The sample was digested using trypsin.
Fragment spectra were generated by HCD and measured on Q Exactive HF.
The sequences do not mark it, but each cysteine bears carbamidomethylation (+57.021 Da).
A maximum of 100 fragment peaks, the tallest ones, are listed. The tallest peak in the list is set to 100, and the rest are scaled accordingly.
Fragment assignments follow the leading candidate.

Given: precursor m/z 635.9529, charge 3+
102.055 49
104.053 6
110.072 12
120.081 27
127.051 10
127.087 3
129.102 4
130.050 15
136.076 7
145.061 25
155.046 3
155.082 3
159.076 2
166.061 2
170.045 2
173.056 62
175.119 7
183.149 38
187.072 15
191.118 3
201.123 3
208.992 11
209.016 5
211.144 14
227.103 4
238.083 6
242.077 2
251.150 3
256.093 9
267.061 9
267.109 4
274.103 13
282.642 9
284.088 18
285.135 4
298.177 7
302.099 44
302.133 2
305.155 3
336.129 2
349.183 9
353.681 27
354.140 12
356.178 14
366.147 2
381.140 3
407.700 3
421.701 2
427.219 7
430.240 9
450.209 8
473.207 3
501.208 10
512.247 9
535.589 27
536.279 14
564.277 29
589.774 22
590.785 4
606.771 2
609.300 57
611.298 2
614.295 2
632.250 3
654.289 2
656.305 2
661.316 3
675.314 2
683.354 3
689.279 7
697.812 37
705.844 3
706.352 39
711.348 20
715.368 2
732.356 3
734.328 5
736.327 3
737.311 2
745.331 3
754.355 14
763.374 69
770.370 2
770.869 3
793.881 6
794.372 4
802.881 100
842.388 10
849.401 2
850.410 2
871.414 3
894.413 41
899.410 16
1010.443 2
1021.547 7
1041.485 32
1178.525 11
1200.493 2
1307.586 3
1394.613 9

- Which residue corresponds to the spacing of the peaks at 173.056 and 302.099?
  A residue mass of 129.043, that of glutamate (E), matches the observed gap of 129.043.

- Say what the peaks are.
  175.119 [y(1) +R]; 349.183 [y(3) +SS]; 512.247 [y(4) +Y]; 609.300 [y(5) +P]; 305.155 [y(5)(2+)]; 706.352 [y(6) +P]; 353.681 [y(6)(2+)]; 763.374 [y(7) +G]; 894.413 [y(8) +M]; 1041.485 [y(9) +F]; 589.774 [y(10)(2+) +H]; 1307.586 [y(11) +E]; 654.289 [y(11)(2+)]; 754.355 [y(13)(2+) +IS]; 802.881 [y(14)(2+) +P]; 535.589 [y(14)(3+)]; 173.056 [b(2) +DG]; 302.099 [b(3) +E]; 1200.493 [b(11)]; 1394.613 [b(13) +PP]; 697.812 [b(13)(2+)]; 793.881 [y(14)-H2O(2+)]; 794.372 [y(14)-NH3(2+)]; 155.046 [b(2)-H2O]; 284.088 [b(3)-H2O]; 381.140 [b(4)-H2O]; 145.061 [a(2)]; 274.103 [a(3)]; 127.087 [int. GP-CO]; 155.082 [int. GP]; 159.076 [int. GE-CO]; 183.149 [int. PI-CO]; 187.072 [int. GE]; 201.123 [int. IS]; 211.144 [int. PI]; 227.103 [int. EP]; 267.109 [int. EH]; 285.135 [int. HF]; 298.177 [int. PIS]; 336.129 [int. SEH-H2O]; 354.140 [int. SEH]; 427.219 [int. EPIS]; 501.208 [int. SEHF]; 564.277 [int. PISEH]; 711.348 [int. PISEHF]; 102.055 [E immonium]; 104.053 [M immonium]; 110.072 [H immonium]; 120.081 [F immonium]; 136.076 [Y immonium]

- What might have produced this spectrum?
  DGEPISEHFMGPPYSSR (99%)